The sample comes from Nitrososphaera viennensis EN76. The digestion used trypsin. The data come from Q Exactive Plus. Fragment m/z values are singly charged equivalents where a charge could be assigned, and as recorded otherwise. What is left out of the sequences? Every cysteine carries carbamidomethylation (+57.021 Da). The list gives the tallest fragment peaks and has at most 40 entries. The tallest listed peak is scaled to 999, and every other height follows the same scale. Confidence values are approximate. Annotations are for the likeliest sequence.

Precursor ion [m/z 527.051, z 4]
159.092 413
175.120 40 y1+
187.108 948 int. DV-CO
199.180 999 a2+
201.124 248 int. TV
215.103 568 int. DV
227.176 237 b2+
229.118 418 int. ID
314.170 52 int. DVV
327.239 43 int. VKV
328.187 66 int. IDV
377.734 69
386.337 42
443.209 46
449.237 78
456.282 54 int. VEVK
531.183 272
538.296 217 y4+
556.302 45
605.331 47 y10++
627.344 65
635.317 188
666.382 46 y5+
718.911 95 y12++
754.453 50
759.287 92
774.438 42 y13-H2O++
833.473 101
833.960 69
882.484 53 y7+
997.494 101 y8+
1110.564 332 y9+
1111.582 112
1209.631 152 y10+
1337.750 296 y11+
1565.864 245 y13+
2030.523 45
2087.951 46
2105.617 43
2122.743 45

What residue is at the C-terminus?
R, arginine.

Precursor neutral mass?
The calculation (m/z − 1.00728) × 4 returns 2104.175 Da.

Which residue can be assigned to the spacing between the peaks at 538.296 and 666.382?
The step is 128.086; lysine (K) has residue mass 128.095 and matches it.

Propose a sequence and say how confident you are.
LIDVVEVKVLDTDKTVYR
Match confidence: firm, 99%

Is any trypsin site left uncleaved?
The peptide has 2, after K8 and K14.

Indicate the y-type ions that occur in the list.
y1, y4, y5, y7, y8, y9, y10, y11, y12 and y13.